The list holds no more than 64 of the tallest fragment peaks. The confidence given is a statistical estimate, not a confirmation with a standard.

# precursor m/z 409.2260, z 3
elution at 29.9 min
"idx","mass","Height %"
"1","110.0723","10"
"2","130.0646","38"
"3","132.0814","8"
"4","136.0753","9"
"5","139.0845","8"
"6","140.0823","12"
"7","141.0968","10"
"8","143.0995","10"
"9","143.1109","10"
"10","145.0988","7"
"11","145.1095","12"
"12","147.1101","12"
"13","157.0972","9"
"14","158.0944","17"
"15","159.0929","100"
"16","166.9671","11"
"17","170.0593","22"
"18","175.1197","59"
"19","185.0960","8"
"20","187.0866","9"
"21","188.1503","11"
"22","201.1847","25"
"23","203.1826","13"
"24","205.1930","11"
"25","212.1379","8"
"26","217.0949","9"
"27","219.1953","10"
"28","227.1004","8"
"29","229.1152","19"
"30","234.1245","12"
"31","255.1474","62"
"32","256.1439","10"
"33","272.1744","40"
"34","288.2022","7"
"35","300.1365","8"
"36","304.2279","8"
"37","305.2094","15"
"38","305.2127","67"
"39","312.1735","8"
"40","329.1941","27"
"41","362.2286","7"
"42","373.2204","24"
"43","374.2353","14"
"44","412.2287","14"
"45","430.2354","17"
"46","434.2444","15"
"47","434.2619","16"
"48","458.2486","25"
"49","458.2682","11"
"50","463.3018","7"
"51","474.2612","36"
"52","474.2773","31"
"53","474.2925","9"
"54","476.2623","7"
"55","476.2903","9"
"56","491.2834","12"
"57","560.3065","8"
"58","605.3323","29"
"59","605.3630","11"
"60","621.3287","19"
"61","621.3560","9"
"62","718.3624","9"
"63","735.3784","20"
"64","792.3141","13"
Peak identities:
159.0929: imm W
305.2127: whole tag
255.1474: y2-NH3
175.1197: y1
272.1744: y2
474.2612: y4
605.3323: b2
373.2204: y3
735.3784: y6
621.3287: y5
158.0944: y1-NH3
491.2834: b1
718.3624: y6-NH3
463.3018: a1
Proposed sequence: (+304.21)-WNFTTPR (prob. 99%)
Chemical formula: C50[13C]7H84N15[15N]O14; Theoretical neutral mass: 1224.6558 Da; Bond coverage: 6 of 6; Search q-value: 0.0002; From protein: TOG domain-containing protein (CKAP5, A0ABI7XVF3); Precursor neutral mass: 1224.656 Da; Order not fixed by the main ion series: none

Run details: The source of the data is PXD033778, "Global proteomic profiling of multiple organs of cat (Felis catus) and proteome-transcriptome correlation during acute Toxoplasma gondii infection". The sample is from Felis catus. Peptides were produced with trypsin as the protease. Data were collected on TripleTOF 5600.